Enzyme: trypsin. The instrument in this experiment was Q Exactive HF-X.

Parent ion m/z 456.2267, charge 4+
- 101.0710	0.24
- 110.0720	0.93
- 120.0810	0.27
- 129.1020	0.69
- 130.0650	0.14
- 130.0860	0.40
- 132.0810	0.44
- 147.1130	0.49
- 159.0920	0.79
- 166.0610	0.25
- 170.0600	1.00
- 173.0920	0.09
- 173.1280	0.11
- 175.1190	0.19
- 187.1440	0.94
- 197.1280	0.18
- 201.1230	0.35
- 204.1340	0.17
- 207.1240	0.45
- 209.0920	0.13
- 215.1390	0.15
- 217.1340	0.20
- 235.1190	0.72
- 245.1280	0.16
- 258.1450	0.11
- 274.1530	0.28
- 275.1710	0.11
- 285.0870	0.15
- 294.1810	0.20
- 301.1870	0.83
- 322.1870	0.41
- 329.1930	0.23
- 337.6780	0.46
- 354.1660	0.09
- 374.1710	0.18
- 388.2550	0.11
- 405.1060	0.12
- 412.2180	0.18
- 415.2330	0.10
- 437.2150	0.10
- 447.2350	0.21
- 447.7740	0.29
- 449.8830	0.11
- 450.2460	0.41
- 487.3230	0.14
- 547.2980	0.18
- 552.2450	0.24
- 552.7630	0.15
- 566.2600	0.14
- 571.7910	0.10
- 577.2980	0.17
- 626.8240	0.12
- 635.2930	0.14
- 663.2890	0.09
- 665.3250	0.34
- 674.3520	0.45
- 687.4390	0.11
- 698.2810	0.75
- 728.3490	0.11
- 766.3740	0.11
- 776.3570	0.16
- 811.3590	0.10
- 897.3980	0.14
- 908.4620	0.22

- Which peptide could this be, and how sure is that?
  * WDLQHPHPHPFEPGK, probability 99%

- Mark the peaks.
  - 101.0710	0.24 Q immonium
- 110.0720	0.93 H immonium
- 120.0810	0.27 F immonium
- 129.1020	0.69 y1-H2O
- 130.0650	0.14 unknown
- 130.0860	0.40 y1-NH3
- 132.0810	0.44 unknown
- 147.1130	0.49 y1
- 159.0920	0.79 W immonium
- 166.0610	0.25 unknown
- 170.0600	1.00 unknown
- 173.0920	0.09 unknown
- 173.1280	0.11 unknown
- 175.1190	0.19 unknown
- 187.1440	0.94 unknown
- 197.1280	0.18 unknown
- 201.1230	0.35 unknown
- 204.1340	0.17 y2
- 207.1240	0.45 unknown
- 209.0920	0.13 unknown
- 215.1390	0.15 unknown
- 217.1340	0.20 unknown
- 235.1190	0.72 unknown
- 245.1280	0.16 unknown
- 258.1450	0.11 unknown
- 274.1530	0.28 unknown
- 275.1710	0.11 unknown
- 285.0870	0.15 unknown
- 294.1810	0.20 unknown
- 301.1870	0.83 y3
- 322.1870	0.41 unknown
- 329.1930	0.23 unknown
- 337.6780	0.46 y6++
- 354.1660	0.09 unknown
- 374.1710	0.18 PFE internal
- 388.2550	0.11 unknown
- 405.1060	0.12 unknown
- 412.2180	0.18 y4-H2O
- 415.2330	0.10 unknown
- 437.2150	0.10 unknown
- 447.2350	0.21 unknown
- 447.7740	0.29 unknown
- 449.8830	0.11 unknown
- 450.2460	0.41 unknown
- 487.3230	0.14 unknown
- 547.2980	0.18 unknown
- 552.2450	0.24 unknown
- 552.7630	0.15 unknown
- 566.2600	0.14 b9-NH3++
- 571.7910	0.10 y10++
- 577.2980	0.17 y5
- 626.8240	0.12 unknown
- 635.2930	0.14 unknown
- 663.2890	0.09 b5-NH3
- 665.3250	0.34 unknown
- 674.3520	0.45 y6
- 687.4390	0.11 unknown
- 698.2810	0.75 unknown
- 728.3490	0.11 unknown
- 766.3740	0.11 unknown
- 776.3570	0.16 unknown
- 811.3590	0.10 unknown
- 897.3980	0.14 b7-NH3
- 908.4620	0.22 y8

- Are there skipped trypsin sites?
  Count: 0.

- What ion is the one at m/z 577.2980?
  The ion at m/z 577.2980 is y5, corresponding to the last 5 residues (FEPGK), charge 1+.

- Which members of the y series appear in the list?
  y1, y2, y3, y5, y6, y8 and y10.

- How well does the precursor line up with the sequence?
  Referenced to the computed m/z of 456.2259, the error is +1.6 ppm.